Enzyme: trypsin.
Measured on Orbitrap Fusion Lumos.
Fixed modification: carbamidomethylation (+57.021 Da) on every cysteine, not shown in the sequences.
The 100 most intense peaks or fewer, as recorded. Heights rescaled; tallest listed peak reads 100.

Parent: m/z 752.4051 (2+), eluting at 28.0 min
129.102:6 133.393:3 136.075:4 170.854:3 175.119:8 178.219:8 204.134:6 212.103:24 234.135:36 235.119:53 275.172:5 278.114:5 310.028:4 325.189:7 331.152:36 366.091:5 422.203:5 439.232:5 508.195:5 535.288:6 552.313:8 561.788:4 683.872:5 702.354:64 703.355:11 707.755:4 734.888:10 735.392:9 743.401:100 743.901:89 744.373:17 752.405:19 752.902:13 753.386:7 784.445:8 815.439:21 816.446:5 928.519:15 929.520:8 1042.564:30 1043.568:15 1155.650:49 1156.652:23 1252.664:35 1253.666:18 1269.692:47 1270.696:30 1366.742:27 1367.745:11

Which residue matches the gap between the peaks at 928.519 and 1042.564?
The peaks are 114.045 apart, matching asparagine (N) with residue mass 114.043.

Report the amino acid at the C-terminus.
R, arginine.

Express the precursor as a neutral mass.
Take the m/z, subtract 1.00728, multiply what remains by 2, and you get 1502.796 Da.

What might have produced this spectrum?
  HPNINLLPNTSGAR | 99%

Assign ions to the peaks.
y1 175.119
y7 702.354
y8 815.439
y9 928.519
y10 1042.564
y11 1155.650
y12 1269.692
y13 1366.742
y13^2 683.872
b2 235.119
y12-NH3 1252.664
b3-H2O 331.152
b7-H2O 784.445
precursor-H2O^2 743.401
precursor^2 752.405
int(PN) 212.103
int(PNI) 325.189
int(PNIN) 439.232
int(PNINL) 552.313
y7+i 703.355
precursor-H2O^2+i 743.901
precursor^2+i 752.902
y8+i 816.446
y9+i 929.520
y10+i 1043.568
y11+i 1156.652
y12-NH3+i 1253.666
y12+i 1270.696
y13+i 1367.745

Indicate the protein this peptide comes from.
Thiazole synthase (thiG, A5FJJ0), residues 64 to 77.

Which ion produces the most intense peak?
m/z 743.401, ion precursor-H2O^2, the whole peptide after loss of water.

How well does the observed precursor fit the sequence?
Referenced to the computed m/z of 752.4050, the error is +0.2 ppm.